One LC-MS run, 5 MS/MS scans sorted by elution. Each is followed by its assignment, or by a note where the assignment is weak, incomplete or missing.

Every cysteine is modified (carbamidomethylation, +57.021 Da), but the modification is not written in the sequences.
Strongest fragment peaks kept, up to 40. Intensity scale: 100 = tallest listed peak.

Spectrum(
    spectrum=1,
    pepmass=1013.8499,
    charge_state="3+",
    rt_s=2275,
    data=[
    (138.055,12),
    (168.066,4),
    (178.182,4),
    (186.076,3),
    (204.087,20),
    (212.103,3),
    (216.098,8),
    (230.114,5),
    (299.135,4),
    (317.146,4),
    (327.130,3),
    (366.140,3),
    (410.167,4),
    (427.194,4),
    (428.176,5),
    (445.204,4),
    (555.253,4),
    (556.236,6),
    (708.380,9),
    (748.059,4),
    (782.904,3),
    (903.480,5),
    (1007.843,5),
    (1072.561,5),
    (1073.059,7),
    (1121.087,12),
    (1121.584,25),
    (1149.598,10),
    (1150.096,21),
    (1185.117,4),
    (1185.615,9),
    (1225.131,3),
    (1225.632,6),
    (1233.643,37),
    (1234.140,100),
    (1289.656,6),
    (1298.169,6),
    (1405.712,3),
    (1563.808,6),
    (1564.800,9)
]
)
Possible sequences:
1. QTSQQPAGPPAQQRPPPQ[Deamidated]GGPPQPGPGPQR | 35%
2. QTSQQPAGPPAQQRPPPQGGPPQ[Deamidated]PGPGPQR | 25%
3. QTSQQPAGPPAQ[Deamidated]QRPPPQGGPPQPGPGPQR | 10%
4. QTSQQPAGPPAQQ[Deamidated]RPPPQGGPPQPGPGPQR | 10%
Ions assigned for the leading candidate: 708.38: y7, 1564.80: y16, 782.90: y16^2+, 1073.06: y21^2+, 1121.58: y22^2+, 1150.10: y23^2+, 1185.62: y24^2+, 1234.14: y25^2+, 1298.17: y26^2+, 1405.71: y28^2+, 230.11: b2, 317.15: b3, 445.20: b4, 1225.63: y25-NH3^2+, 1289.66: y26-NH3^2+, 212.10: b2-H2O, 299.14: b3-H2O, 427.19: b4-H2O, 428.18: b4-NH3, 555.25: b5-H2O, 556.24: b5-NH3, 1007.84: parent-H2O^3+, 216.10: internal-SQ

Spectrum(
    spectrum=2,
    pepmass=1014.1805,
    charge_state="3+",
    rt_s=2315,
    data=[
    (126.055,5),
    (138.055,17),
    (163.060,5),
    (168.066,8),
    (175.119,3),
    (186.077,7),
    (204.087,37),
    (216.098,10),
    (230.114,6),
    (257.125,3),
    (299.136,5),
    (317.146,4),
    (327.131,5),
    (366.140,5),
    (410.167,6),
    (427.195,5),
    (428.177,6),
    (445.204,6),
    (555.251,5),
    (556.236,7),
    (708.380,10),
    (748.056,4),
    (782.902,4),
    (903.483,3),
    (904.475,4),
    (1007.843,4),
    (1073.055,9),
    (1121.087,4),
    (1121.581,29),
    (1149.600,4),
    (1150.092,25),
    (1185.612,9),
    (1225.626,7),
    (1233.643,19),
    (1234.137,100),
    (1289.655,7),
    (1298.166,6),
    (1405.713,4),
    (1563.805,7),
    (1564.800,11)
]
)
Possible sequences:
1. QTSQQPAGPPAQQ[Deamidated]RPPPQGGPPQPGPGPQR via the M+1 peak | 90%
Ions assigned: 175.12: y1, 708.38: y7, 1563.81: y16, 1073.06: y21^2+, 1121.58: y22^2+, 1150.09: y23^2+, 1185.61: y24^2+, 1234.14: y25^2+, 1298.17: y26^2+, 1405.71: y28^2+, 230.11: b2, 317.15: b3, 445.20: b4, 1225.63: y25-NH3^2+, 1289.66: y26-NH3^2+, 299.14: b3-H2O, 427.20: b4-H2O, 428.18: b4-NH3, 555.25: b5-H2O, 556.24: b5-NH3, 1007.84: parent-H2O^3+, 216.10: internal-SQ, 257.13: internal-QQ, 1564.80: y16 isotope

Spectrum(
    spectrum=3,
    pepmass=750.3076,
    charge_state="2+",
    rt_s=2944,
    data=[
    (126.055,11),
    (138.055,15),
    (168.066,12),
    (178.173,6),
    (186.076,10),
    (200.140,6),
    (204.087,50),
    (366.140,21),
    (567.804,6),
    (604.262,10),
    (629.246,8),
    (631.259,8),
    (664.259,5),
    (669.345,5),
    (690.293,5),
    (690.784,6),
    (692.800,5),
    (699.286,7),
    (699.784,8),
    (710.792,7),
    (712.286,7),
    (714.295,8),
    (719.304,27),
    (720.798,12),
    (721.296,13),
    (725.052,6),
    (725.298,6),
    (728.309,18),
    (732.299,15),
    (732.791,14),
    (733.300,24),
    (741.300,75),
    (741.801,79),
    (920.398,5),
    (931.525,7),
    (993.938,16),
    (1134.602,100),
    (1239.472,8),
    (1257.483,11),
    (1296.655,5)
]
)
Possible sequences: not identified

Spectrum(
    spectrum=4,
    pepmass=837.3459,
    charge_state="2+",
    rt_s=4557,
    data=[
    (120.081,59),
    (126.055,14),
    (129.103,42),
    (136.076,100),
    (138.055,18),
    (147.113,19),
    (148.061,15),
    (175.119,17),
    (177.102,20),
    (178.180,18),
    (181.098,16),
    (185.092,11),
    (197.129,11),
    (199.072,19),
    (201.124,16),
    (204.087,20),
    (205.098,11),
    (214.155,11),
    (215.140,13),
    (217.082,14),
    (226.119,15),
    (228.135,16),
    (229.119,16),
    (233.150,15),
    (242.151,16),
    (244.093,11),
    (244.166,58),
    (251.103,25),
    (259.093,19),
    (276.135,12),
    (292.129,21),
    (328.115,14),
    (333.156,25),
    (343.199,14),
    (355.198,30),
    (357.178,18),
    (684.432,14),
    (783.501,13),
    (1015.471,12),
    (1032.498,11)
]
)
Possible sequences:
1. ESESCDCLQGFQLT | 60%
Ions assigned: 233.15: y2, 217.08: b2, 215.14: y2-H2O, 343.20: y3-H2O, 199.07: b2-H2O, 328.12: b3-H2O, 120.08: imm. F

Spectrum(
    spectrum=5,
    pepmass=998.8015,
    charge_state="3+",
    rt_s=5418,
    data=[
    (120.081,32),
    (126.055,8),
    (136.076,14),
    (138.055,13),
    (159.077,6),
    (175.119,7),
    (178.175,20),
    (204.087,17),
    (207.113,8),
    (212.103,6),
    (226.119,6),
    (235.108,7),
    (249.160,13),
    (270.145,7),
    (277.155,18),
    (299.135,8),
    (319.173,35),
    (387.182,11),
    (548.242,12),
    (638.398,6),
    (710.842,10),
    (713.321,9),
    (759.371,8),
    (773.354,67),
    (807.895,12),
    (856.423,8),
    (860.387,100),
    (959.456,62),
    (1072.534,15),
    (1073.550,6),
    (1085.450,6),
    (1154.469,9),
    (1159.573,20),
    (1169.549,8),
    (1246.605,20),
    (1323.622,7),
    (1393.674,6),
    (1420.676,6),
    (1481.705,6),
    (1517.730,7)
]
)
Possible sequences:
1. IYIDS[Phospho]PTNTSISAASFSSLVSPQGGDGSR | 75%
Ions assigned: 175.12: y1, 319.17: y3, 548.24: y6, 773.35: y8, 387.18: y8^2+, 860.39: y9, 959.46: y10, 1072.53: y11, 1159.57: y12, 1246.61: y13, 1393.67: y14, 277.16: b2, 1085.45: b9, 1154.47: b10-H2O, 249.16: a2, 159.08: internal-SA, 207.11: internal-SF-CO, 226.12: internal-PQ, 235.11: internal-SF, 120.08: imm. F, 136.08: imm. Y

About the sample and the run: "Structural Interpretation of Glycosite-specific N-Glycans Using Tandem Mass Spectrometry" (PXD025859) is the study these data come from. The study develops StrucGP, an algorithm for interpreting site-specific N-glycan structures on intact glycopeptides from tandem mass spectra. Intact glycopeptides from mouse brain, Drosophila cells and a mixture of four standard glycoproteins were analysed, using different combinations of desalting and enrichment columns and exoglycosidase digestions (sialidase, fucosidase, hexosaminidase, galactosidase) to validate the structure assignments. Experimental condition: organism: Mus musculus; material: brain; treatment: hexosaminidase. The proteins were cleaved with trypsin. Run on Orbitrap Fusion Lumos, fragmented with HCD.